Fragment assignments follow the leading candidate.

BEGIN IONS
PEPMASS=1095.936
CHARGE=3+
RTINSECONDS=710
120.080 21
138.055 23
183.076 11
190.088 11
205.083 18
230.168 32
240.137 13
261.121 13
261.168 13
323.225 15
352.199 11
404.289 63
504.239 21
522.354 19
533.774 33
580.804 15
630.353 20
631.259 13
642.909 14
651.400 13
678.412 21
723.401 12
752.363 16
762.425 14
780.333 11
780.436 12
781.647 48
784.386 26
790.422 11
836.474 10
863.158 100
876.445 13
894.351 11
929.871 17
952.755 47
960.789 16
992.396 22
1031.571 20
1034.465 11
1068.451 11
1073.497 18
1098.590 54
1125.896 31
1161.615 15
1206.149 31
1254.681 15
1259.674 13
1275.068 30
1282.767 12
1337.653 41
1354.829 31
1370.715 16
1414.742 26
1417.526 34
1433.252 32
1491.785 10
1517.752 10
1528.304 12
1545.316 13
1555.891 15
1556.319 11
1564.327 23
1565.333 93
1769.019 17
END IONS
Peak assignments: 404.289 b1 | 522.354 y2 | 651.400 y3 | 762.425 y4-H2O | 780.436 y4 | 790.422 b4 | 1031.571 b6 | 1259.674 b8 | 1354.829 y7 | 1370.715 b9-H2O | 1433.252 y20-NH3^2+ | 1517.752 b10 | 1769.019 y11
Ranked matches:
1. (tmtpro)-VQEEQIEVEETIEAAK(tmtpro)AEEAK(tmtpro) (probable, 90%)
PTMs: a TMTpro tag on the N-terminus, a TMTpro tag on K16 and a TMTpro tag on K21 | Matched intensity: 19% | From protein: Neurofilament light polypeptide (NEFL, P07196) | Residues: 447-467 | Peptide ends: one end was not made by the enzyme | Residues the ladder does not order: Q2-E4, Q5-I6, E7-V8, T11-A14, A15-A17, A20-K21

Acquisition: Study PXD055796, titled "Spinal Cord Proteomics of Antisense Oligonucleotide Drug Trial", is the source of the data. Biological source: Homo sapiens. Recorded for this sample: run type: fraction series; material: spinal cord tissue; extract: high-pH reversed-phase peptide fraction; fraction: 43. Protease used: trypsin. How were the spectra acquired? On Orbitrap Astral, using HCD.